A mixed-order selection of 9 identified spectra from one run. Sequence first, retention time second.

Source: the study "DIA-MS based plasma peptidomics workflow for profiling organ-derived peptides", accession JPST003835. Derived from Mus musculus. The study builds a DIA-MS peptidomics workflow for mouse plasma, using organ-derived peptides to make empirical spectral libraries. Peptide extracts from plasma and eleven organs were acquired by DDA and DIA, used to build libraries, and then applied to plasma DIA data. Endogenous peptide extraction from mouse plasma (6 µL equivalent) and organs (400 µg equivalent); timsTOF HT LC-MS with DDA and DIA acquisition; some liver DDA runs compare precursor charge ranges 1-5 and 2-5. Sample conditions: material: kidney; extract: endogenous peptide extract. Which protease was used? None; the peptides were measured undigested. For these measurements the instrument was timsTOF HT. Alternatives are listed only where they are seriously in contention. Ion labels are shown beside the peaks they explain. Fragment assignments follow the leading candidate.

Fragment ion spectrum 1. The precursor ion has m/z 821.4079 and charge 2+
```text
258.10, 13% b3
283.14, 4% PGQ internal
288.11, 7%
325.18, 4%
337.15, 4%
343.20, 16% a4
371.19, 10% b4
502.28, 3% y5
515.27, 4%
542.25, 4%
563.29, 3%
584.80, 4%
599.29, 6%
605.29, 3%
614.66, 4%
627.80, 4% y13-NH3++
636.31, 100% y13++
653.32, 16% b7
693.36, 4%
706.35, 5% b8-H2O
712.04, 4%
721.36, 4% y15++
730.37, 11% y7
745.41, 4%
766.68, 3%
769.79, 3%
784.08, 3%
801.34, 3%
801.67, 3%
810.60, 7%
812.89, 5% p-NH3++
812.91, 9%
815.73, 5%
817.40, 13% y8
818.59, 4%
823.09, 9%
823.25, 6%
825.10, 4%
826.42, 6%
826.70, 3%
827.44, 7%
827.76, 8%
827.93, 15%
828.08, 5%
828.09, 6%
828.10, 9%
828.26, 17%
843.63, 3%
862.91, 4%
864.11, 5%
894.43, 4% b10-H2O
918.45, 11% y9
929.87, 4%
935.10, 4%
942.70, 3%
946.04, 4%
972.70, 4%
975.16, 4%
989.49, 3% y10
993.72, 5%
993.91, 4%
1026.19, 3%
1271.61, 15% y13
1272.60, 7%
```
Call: EAGLPGQATSPMGRVNG (0.99)
Eluted at 20.3 min

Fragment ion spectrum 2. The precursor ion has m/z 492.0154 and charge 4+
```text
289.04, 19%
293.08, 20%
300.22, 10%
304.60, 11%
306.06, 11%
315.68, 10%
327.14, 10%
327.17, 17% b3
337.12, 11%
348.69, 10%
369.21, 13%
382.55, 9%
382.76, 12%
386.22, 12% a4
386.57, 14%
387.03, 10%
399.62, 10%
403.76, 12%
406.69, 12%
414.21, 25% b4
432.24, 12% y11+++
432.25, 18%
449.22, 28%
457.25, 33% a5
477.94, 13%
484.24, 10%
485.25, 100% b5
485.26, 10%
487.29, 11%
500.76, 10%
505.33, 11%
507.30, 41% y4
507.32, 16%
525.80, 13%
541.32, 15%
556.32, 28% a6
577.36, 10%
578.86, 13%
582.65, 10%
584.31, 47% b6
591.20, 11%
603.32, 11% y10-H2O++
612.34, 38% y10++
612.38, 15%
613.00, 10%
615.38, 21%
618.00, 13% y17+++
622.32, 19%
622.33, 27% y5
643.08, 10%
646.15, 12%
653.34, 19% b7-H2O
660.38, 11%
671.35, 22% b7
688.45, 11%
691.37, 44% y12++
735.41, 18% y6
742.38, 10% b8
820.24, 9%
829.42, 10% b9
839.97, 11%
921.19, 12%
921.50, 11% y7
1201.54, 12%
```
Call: (+42.01)-AGRSAVSASSKWLDGFRK (0.99)
Eluted at 26.6 min

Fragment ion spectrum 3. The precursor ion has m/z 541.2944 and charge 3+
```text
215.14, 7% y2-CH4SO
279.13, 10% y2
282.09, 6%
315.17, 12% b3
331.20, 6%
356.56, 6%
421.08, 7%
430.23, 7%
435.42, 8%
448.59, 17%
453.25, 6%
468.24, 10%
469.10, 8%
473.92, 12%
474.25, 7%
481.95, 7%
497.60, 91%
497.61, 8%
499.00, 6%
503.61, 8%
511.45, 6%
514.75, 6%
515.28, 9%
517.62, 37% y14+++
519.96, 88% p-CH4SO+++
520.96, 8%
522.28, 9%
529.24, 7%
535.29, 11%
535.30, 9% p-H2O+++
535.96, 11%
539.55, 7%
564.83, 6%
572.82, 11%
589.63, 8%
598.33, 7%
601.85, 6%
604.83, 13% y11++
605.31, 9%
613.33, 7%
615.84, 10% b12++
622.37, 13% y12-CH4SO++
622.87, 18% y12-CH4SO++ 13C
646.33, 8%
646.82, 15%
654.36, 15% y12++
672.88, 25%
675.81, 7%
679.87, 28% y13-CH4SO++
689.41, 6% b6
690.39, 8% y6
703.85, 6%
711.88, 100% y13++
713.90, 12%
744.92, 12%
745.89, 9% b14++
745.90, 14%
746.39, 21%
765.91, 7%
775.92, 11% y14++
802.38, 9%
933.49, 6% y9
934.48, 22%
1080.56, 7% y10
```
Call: AKDVKFGADARALM(+15.99)L (0.99)
Eluted at 24.0 min

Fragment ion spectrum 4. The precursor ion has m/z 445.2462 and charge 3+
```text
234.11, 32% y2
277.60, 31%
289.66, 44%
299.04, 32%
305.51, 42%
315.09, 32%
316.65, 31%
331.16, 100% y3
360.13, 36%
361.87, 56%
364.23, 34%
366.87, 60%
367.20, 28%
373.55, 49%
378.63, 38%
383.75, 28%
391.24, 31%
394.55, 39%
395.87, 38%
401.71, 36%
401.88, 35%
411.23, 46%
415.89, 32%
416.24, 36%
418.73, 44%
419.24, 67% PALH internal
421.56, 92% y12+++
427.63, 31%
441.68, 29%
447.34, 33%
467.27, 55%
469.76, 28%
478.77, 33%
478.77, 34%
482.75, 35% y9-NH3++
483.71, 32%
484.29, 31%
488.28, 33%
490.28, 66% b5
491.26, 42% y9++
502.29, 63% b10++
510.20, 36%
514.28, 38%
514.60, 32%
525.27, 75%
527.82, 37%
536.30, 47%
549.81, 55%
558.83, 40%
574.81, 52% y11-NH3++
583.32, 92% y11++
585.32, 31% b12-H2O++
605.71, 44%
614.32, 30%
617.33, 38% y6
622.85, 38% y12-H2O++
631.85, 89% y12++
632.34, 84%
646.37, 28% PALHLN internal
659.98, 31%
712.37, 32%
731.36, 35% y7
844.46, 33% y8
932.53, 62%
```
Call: APALHLNKGTPSQ (0.99)
Eluted at 11.8 min

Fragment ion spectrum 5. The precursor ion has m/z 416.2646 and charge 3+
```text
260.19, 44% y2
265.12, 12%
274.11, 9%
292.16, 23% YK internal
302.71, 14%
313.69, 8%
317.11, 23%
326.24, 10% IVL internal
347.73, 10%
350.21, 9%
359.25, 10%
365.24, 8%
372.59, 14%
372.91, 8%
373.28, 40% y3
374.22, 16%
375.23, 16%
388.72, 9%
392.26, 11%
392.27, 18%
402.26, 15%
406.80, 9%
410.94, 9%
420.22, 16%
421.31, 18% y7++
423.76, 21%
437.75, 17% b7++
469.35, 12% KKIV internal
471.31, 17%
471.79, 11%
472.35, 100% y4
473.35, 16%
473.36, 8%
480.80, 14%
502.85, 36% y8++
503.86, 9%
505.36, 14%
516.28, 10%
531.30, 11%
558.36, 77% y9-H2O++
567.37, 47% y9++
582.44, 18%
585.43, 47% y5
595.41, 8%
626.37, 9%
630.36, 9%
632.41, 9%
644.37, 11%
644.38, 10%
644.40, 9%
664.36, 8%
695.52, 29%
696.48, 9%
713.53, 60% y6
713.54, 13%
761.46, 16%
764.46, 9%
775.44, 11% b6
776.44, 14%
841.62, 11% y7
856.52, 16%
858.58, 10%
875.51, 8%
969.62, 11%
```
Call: (+42.01)-AEYKKIVLLK (0.99)
Eluted at 25.6 min

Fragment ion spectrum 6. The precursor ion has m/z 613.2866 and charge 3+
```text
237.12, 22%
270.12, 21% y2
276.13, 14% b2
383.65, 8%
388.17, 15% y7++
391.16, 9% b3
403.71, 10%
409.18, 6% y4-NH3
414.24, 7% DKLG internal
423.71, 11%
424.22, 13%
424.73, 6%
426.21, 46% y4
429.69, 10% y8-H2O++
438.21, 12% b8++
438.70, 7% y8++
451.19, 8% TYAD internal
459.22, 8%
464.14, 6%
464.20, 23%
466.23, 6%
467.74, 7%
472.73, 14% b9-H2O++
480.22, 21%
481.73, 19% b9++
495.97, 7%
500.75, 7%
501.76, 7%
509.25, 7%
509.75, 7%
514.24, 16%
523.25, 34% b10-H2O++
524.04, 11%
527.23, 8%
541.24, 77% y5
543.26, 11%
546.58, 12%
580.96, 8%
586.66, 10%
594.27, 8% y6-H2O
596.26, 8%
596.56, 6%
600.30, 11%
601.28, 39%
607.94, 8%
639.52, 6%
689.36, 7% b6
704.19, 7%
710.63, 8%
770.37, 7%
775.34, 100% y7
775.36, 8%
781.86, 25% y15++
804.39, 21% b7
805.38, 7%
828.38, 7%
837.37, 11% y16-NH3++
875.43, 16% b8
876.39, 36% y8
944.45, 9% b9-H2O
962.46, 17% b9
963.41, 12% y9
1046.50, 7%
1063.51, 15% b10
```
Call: FQDKLGDASTYADGVHN (0.99)
Eluted at 17.7 min

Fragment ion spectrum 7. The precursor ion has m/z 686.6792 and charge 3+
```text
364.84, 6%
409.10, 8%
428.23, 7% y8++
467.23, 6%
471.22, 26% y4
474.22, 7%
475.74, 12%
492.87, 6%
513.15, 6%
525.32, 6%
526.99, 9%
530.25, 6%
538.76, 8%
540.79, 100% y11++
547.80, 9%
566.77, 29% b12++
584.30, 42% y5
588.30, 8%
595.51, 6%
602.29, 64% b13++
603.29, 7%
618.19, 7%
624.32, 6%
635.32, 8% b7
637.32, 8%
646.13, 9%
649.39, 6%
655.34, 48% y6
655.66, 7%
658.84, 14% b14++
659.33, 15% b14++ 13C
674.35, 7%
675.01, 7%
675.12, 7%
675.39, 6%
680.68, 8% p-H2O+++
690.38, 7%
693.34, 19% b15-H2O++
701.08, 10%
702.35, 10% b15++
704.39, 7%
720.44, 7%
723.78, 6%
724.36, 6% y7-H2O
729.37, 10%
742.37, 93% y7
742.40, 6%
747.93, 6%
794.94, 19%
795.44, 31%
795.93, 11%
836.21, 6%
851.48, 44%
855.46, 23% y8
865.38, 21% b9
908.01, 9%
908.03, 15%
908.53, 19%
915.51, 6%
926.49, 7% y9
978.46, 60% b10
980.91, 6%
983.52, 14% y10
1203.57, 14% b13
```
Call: ANAAGHLDDLPGALSALSDLH (0.99)
Eluted at 41.3 min

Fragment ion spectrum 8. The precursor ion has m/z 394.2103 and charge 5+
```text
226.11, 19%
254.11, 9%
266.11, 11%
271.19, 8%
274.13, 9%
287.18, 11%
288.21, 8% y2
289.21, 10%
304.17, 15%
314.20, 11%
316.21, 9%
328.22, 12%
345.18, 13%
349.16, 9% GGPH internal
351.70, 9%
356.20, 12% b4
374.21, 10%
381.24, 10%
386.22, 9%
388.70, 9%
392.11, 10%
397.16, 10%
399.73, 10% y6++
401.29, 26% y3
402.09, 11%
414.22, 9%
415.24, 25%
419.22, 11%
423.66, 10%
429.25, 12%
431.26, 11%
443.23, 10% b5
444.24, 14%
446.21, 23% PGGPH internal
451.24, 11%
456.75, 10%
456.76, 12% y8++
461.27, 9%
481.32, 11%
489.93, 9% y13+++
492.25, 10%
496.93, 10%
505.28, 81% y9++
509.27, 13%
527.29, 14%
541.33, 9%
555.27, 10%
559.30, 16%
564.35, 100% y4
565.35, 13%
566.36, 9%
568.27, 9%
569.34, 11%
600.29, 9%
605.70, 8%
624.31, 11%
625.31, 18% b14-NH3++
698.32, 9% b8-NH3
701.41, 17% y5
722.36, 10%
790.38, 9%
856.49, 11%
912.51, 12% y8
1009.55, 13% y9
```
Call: GARASGTNDKPGGPHYILR (0.99)
Eluted at 9.7 min

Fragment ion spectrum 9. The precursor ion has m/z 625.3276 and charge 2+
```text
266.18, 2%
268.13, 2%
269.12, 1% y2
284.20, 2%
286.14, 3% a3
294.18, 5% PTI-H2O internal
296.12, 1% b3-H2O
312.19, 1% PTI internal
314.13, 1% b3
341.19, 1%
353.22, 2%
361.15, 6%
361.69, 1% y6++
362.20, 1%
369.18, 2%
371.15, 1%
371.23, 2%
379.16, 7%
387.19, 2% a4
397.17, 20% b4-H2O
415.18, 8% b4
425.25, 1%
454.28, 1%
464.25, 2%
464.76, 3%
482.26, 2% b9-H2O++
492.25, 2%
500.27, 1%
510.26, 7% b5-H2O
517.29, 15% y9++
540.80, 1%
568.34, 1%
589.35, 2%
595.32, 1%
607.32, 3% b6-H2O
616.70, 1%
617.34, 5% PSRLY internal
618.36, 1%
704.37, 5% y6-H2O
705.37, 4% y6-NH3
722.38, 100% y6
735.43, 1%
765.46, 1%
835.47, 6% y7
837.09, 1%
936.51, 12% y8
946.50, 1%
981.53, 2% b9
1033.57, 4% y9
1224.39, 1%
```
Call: (+42.01)-SSPTIPSRLYS (0.99)
Eluted at 28.0 min